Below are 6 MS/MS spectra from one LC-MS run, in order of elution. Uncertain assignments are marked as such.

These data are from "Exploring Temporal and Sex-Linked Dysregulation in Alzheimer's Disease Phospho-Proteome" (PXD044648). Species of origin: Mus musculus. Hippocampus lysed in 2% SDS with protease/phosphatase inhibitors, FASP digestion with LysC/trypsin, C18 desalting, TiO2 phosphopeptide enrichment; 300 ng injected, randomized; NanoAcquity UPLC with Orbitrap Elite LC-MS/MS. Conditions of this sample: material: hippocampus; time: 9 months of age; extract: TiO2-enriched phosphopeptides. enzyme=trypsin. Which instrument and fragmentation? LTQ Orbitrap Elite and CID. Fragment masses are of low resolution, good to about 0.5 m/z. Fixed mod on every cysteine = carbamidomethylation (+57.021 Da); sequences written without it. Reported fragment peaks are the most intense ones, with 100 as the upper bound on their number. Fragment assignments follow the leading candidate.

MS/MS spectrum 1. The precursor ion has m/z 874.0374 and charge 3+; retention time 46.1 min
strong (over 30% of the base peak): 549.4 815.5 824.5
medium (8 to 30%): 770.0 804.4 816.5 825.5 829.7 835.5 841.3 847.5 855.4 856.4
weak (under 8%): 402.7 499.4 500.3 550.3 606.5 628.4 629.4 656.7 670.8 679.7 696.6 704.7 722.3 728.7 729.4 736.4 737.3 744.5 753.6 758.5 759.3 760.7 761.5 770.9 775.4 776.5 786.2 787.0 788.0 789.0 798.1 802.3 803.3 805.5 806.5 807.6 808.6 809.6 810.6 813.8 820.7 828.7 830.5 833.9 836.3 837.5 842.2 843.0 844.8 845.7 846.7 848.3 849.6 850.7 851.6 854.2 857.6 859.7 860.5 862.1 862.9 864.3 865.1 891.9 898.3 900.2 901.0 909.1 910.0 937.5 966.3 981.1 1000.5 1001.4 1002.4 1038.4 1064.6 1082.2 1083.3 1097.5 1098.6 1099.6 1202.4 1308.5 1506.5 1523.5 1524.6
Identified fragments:
ion	m/z
y8	804.4
y10	1000.5
y11	1097.5
y11^2	549.4
y15^2	770.0
y18^2	937.5
b10	1082.2
b14	1523.5
prec-H3PO4^3	841.3
b10 iso1	1083.3
y11 iso1	1098.6
b14 iso1	1524.6
Putative IDs:
1. QENSSNSS(ph)PAPETNPPVPSDGTEAK (weak, 50%)
2. QENS(ph)SNSSPAPETNPPVPSDGTEAK (very weak, 15%)
3. QENSS(ph)NSSPAPETNPPVPSDGTEAK (very weak, 10%)
4. QENSSNS(ph)SPAPETNPPVPSDGTEAK (very weak, 5%)
5. something else (very weak, 20%)
Localization is not certain.
Protein's organism: Mus musculus

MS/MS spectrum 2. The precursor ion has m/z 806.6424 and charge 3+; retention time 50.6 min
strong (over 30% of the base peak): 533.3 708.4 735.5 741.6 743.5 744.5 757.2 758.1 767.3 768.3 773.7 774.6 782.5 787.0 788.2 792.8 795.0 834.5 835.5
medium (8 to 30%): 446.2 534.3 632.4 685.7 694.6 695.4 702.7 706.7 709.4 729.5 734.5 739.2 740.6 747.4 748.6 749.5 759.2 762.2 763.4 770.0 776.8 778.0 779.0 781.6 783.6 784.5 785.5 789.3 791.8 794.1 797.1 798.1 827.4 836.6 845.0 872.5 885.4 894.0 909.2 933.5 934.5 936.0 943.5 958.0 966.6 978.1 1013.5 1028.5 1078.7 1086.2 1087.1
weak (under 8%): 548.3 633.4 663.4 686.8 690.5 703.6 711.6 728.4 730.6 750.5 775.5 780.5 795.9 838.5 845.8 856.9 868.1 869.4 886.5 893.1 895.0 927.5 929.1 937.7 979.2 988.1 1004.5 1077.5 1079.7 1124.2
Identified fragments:
ion	m/z
y4	446.2
y5	533.3
y6	632.4
y7	747.4
y8	834.5
y9	933.5
y17^2	936.0
y19^2	1028.5
y20^2	1086.2
b5	548.3
b12^2	685.7
b13^2	743.5
b14^2	792.8
b16^2	894.0
b17^2	943.5
b16-H3PO4^2	845.0
y5 iso1	534.3
y6 iso1	633.4
y8 iso1	835.5
y9 iso1	934.5
Putative IDs:
1. SCDNAS(ph)AKSS(ph)DSDVSDVSAISR (very weak, 25%)
2. SCDNAS(ph)AKS(ph)SDSDVSDVSAISR (very weak, 20%)
3. SCDNAS(ph)AKSSDS(ph)DVSDVSAISR (very weak, 20%)
4. S(ph)CDNAS(ph)AKSSDSDVSDVSAISR (very weak, 10%)
5. something else (very weak, 25%)
Localization is not certain.

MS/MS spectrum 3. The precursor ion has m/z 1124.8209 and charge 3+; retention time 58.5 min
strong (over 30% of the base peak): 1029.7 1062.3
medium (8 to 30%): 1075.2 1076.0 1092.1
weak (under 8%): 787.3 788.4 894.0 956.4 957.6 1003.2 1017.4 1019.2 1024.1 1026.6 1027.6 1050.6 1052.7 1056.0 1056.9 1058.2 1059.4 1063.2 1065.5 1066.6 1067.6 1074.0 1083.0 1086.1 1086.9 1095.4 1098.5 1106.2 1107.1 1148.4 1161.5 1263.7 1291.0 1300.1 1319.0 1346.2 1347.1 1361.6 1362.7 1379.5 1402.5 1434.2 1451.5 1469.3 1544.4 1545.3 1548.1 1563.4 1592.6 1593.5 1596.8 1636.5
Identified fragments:
ion	m/z
y15^2	894.0
y30^3	1062.3
b11	1052.7
b30^2	1563.4
y14-H3PO4^2	788.4
y30-H3PO4^3 or y29^3	1029.7
prec-H3PO4^3	1092.1
Putative IDs:
1. GMPPGLQGQSVSSGSSEIKS(ph)DDEGDENLQDTK (weak, 55%)
2. GMPPGLQGQSVSSGSS(ph)EIKSDDEGDENLQDTK (very weak, 10%)
3. GMPPGLQGQSVSSGS(ph)SEIKSDDEGDENLQDTK (very weak, 10%)
4. something else (very weak, 25%)
Localization is not certain.

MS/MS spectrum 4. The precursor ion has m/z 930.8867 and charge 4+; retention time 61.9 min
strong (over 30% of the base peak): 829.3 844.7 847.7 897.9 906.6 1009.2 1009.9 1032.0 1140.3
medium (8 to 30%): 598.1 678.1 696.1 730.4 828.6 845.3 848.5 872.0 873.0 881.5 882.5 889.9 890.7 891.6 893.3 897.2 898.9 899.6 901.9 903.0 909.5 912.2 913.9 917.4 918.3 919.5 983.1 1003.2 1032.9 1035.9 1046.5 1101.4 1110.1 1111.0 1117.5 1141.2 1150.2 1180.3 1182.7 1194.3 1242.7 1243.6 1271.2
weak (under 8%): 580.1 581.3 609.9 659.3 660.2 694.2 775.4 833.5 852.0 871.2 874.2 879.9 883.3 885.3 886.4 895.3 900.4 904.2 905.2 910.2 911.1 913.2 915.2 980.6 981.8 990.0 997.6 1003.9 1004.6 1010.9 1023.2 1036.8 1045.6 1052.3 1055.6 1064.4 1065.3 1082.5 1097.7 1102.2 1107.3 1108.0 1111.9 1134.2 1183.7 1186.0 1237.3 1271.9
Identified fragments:
ion	m/z
y6	659.3
y7	730.4
y19^2	1045.6
y20^2	1110.1
y22^2	1194.3
y23^2	1242.7
y24^2	1271.2
y24^3	847.7
y29^3	1009.2
b6	696.1
b11	1180.3
b12	1237.3
b19^2	1009.9
b11-H3PO4	1082.5
prec-H3PO4^4	906.6
Putative IDs:
1. NST(ph)PSEPDSGQGPPAEEEEGEEEAAKEEAEAQGVR (weak, 45%)
2. NS(ph)TPSEPDSGQGPPAEEEEGEEEAAKEEAEAQGVR (very weak, 25%)
3. NSTPS(ph)EPDSGQGPPAEEEEGEEEAAKEEAEAQGVR (very weak, 10%)
4. something else (very weak, 20%)
Localization is not certain.
Protein's organism: Mus musculus

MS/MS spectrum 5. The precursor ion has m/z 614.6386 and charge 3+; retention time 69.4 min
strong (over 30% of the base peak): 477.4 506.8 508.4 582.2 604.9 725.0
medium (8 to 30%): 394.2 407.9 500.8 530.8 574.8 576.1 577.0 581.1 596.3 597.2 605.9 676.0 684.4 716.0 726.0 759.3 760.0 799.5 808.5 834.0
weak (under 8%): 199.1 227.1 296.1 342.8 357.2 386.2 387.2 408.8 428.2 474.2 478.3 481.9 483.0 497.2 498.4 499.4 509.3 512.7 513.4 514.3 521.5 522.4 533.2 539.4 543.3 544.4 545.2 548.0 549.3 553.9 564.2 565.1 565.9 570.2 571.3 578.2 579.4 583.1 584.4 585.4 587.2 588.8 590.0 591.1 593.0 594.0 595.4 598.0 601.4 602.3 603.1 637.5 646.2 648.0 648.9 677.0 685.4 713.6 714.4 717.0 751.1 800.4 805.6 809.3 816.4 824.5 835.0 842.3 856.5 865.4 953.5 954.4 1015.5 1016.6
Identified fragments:
ion	m/z
y3	357.2
y6	684.4
y7	865.4
y13^2	725.0
y14^2	808.5
b3	394.2
y13-H2O^2	716.0
y14-H3PO4^3	506.8
b3-H3PO4	296.1
b10-H3PO4^2	530.8
b11-H3PO4^2	579.4
b14-H3PO4^2	751.1
b15-H3PO4^2 or y14-H2O^2	799.5
prec-H3PO4^3	582.2
y6 iso1	685.4
Putative IDs:
1. LLS(ph)PGTSKIT(ph)PTELPK (very strong, 98%)
Precursor error: -2.6 ppm
Intensity explained: 37%
Protein's organism: Mus musculus

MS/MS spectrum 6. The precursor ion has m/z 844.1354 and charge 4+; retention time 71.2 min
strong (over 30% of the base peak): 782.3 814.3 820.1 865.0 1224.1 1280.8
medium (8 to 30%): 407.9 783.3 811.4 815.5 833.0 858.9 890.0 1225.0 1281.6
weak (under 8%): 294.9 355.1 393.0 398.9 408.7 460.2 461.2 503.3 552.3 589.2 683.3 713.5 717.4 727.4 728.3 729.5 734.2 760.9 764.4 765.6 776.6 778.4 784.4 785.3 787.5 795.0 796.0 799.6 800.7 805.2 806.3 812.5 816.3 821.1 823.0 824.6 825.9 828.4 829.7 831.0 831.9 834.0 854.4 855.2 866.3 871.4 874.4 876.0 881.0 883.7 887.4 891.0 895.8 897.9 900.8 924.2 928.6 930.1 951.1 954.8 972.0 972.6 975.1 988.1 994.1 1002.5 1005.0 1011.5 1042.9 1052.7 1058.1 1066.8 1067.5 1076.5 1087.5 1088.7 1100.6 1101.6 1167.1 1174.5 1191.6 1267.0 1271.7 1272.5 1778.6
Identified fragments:
ion	m/z
y4	460.2
y5	589.2
y6	717.4
y7	814.3
y7^2	407.9
y19^2	1100.6
y22^3	865.0
b7	683.3
b8	782.3
b22^2	1224.1
b23^2	1280.8
b8-H2O	764.4
b11-H3PO4	1076.5
prec-H3PO4^4	820.1
y4 iso1	461.2
b8 iso1	783.3
y7 iso1	815.5
Putative IDs:
1. SPPDQSAVPNT(ph)PPST(ph)PVKLEEDLPQEPTSR (moderate, 70%)
2. SPPDQSAVPNT(ph)PPS(ph)TPVKLEEDLPQEPTSR (very weak, 15%)
3. S(ph)PPDQSAVPNTPPST(ph)PVKLEEDLPQEPTSR (very weak, 5%)
Localization is not certain.
Protein's organism: Mus musculus